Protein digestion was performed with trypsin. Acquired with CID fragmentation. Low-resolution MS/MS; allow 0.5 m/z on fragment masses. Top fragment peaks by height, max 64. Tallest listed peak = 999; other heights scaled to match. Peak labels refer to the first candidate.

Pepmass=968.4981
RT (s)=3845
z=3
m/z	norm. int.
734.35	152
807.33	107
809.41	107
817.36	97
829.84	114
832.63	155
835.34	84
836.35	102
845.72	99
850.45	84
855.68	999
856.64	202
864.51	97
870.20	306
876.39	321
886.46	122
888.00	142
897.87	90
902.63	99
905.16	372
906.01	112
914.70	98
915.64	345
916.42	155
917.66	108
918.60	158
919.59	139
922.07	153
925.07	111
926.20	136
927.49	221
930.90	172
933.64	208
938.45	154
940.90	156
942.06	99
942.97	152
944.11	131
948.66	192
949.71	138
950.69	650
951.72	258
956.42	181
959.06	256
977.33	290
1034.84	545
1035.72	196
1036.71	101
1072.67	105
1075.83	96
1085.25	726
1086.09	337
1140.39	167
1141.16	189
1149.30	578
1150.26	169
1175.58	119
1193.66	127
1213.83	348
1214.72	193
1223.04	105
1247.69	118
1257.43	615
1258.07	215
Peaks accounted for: b6 at 734.35; b7 at 835.34; b8 at 950.69; b8 iso1 at 951.72; y19(2+) at 1034.84; y9 at 1072.67; b11-18 at 1175.58; b11 at 1193.66; y23(2+) at 1257.43
Likeliest peptide: LYLSEQTDGSVPN[Deamidated]TLVIANC[Carbamidomethyl]EVVKPR
Est. probability: 65%
Next best: LYLSEQTDGSVPNTLVIAN[Deamidated]C[Carbamidomethyl]EVVKPR 15%; something else 20%
The site of the modification is ambiguous.
Measured neutral mass: 2902.472 Da